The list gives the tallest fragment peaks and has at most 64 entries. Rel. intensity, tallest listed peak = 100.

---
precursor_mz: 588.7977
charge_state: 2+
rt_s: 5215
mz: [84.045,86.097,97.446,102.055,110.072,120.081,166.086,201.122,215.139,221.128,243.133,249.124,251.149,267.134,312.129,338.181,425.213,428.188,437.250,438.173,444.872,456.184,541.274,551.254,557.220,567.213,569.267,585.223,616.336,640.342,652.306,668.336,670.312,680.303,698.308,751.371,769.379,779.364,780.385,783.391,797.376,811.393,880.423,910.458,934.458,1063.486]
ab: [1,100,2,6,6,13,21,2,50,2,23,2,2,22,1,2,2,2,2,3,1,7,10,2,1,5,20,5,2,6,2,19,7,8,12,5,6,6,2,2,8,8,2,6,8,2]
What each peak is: y1 = 166.086 | y2 = 267.134 | y5 = 616.336 | y9 = 934.458 | b2 = 243.133 | b7 = 698.308 | b8 = 811.393 | b9 = 910.458 | y2-H2O = 249.124 | b7-H2O = 680.303 | a2 = 215.139 | a7 = 670.312 | a8 = 783.391 | int. VT = 201.122 | int. HL = 251.149 | int. SSH = 312.129 | int. SHL = 338.181 | int. SSHL = 425.213 | int. SHLV = 437.250 | immonium E-H2O = 84.045 | immonium L/I = 86.097 | immonium E = 102.055 | immonium H = 110.072 | immonium F = 120.081
Rank 1: IEGSSSHLVTF
Probability correct: 99%
Error: -1.2 ppm
Cleavages seen: 6 of 10
Neutral mass: 1175.581 Da
Specificity: one end was not made by the enzyme
Residues the ladder does not order: I1-E2, G3-S6

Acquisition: Proteins were proteolysed with trypsin. For these measurements the instrument was Q Exactive Plus.